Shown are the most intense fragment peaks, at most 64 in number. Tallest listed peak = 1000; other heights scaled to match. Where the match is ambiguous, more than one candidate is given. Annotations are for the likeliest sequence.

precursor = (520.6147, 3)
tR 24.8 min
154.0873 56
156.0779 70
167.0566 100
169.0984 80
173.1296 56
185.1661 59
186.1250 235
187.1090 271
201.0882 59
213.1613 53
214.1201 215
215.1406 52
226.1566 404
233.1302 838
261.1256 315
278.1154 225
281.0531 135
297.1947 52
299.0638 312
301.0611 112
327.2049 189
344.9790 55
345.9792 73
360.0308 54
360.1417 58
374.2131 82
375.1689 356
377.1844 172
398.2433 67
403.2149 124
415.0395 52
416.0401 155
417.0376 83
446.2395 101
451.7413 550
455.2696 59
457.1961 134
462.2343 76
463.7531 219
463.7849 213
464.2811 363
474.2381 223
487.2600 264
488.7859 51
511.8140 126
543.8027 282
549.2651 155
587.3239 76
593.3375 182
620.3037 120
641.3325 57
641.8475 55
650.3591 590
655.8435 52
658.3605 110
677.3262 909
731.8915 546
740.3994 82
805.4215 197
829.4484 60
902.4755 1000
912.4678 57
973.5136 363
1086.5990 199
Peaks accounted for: y_4 = 462.2343; y_5 = 549.2651; y_6 = 620.3037; y_7 = 677.3262; y_8 = 805.4215; y_8 2+ = 403.2149; y_9 = 902.4755; y_9 2+ = 451.7413; y_10 = 973.5136; y_10 2+ = 487.2600; y_11 = 1086.5990; y_11 2+ = 543.8027; y_12 2+ = 593.3375; y_13 2+ = 650.3591; y_14 2+ = 731.8915; b_2 = 261.1256; b_3 = 375.1689; b_4 = 474.2381; b_5 = 587.3239; b_6 = 658.3605; y_13-NH3 2+ = 641.8475; b_6-NH3 = 641.3325; a_2 = 233.1302; a_4 = 446.2395; internal-AP = 169.0984; internal-VL-CO = 185.1661; internal-KG = 186.1250; internal-VL = 213.1613; internal-NV = 214.1201; internal-PK = 226.1566; internal-YN = 278.1154; internal-APK = 297.1947; internal-NVL = 327.2049; internal-YNV = 377.1844; internal-NVLA = 398.2433
Top candidate: PYNVLAPKGASGTRE
Reliability: 0.99
Other candidates: none
Modifications: none
Elemental formula: C68H110N20O22
Error: +7.6 ppm
Share of listed intensity explained: 74%
Protein: Cytochrome c oxidase subunit 5B, mitochondrial (COX5B, P10606)
Observed mass: 1558.822 Da

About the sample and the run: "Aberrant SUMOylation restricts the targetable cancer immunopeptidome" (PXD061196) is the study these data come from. The sample comes from Homo sapiens. Cells lysed in 1% CHAPS; HLA-A/B/C complexes immunopurified with W6/32 antibody, peptides eluted with 1% TFA, C18 desalted; nano-LC-MS/MS data-dependent acquisition on Orbitrap, unspecific Byonic search with netMHCpan binding assignment. Experimental condition: strain: Karpas-1106P; material: cells (cell line); health: primary mediastinal large B-cell lymphoma; extract: HLA class-I bound peptides (W6/32 immunopurification). Enzyme field: none; sample not digested. Instrument: Q Exactive; fragmentation: HCD.